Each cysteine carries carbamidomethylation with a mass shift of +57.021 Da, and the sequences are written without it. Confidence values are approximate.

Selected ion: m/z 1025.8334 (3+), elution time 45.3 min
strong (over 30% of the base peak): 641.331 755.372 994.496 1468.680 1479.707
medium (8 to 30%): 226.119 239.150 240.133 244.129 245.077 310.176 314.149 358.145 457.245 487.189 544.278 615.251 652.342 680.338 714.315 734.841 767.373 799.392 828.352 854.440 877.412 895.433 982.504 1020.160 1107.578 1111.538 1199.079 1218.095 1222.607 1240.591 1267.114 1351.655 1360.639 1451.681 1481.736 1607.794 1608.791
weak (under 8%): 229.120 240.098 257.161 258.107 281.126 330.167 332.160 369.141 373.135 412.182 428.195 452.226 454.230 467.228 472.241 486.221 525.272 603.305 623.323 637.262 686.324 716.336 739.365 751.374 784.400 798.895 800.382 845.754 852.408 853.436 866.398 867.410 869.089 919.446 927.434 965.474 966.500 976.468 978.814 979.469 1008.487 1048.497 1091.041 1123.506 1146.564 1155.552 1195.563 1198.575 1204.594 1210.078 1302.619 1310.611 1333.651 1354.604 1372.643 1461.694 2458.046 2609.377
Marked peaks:
226.119 b3-H2O
229.120 internal-LD
240.098 internal-EQ-H2O
244.129 b3
245.077 internal-DE
257.161 internal-QK
258.107 internal-EQ
310.176 y2
314.149 internal-PSF-H2O
330.167 internal-TLD
332.160 internal-PSF
358.145 internal-PME
373.135 internal-DEQ
452.226 internal-HSQV
454.230 b5-H2O
457.245 y3
472.241 b5
486.221 internal-LDEQ
487.189 internal-PMEE
525.272 b6-H2O
544.278 y4
603.305 b12-NH3^2+
623.323 y5-H2O
641.331 y5
652.342 a7
680.338 b7
686.324 y11^2+
714.315 internal-PMEEQV
734.841 y12^2+
755.372 y6
767.373 b8
798.895 y13^2+
799.392 y13^2+ M+1
854.440 y7
877.412 b9-H2O
895.433 b9
927.434 y15^2+
965.474 y8-NH3
966.500 a10
982.504 y8
994.496 b10
1020.160 prec-NH3^3+
1091.041 y18^2+
1107.578 b11
1111.538 y9
1146.564 y19-NH3^2+
1198.575 y20^2+
1199.079 y20^2+ M+1
1204.594 b12-H2O
1218.095 b22^2+
1222.607 b12
1240.591 y10
1267.114 y21^2+
1302.619 y22^2+
1333.651 b13-H2O
1351.655 b13
1354.604 y11-NH3
1461.694 b14-H2O
1468.680 y12
1479.707 b14
1607.794 b15
1608.791 b15 M+1
Peptide call: AATLDAHSQVLDEQKPMEEQVNPSFYK (almost certain)
Mods: none | Calculated monoisotopic mass: 3074.4655 Da | Error: +4.2 ppm | Cleavages seen: 22 of 26 | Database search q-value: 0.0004 | Precursor neutral mass: 3074.478 Da | Specificity: one end was not made by the enzyme | Residues the ladder does not order: A1-T3, L4-D5, Y26-K27

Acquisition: Proteins were digested with trypsin. Method used for fragmentation: HCD.